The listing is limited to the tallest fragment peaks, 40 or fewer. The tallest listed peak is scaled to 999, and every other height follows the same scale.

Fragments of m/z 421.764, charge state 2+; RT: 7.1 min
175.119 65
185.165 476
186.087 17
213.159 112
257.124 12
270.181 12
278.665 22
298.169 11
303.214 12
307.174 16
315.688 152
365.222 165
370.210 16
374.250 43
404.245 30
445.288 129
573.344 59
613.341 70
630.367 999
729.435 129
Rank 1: LVGQAAKR
Posterior probability: 0.99
Chemical formula: C36H67N13O10; Calculated monoisotopic mass: 841.5134 Da; Bond coverage: 7 of 7; Source protein: Chaperone protein DnaK (dnaK, B2UKV6); Protein positions: 49-56; Organism: Akkermansia muciniphila; Residues the ladder does not order: none
Fragment annotation:
y1	175.119
y2	303.214
y3	374.250
y4	445.288
y5	573.344
y6	630.367
y6^2	315.688
y7	729.435
y7^2	365.222
b2	213.159
b3	270.181
y5-NH3^2	278.665
y6-NH3	613.341
y6-NH3^2	307.174
a2	185.165
internal GQ	186.087
internal GQA	257.124

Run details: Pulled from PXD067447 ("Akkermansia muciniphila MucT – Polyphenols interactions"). Sample organism: Akkermansia muciniphila ATCC BAA-835. The sample: strain: MucT (ATCC BAA-835); material: cells; medium: basal medium; treatment: vehicle control; time: 12 h. Digest: trypsin. Mass spectrometer Orbitrap Exploris 480, fragmentation HCD.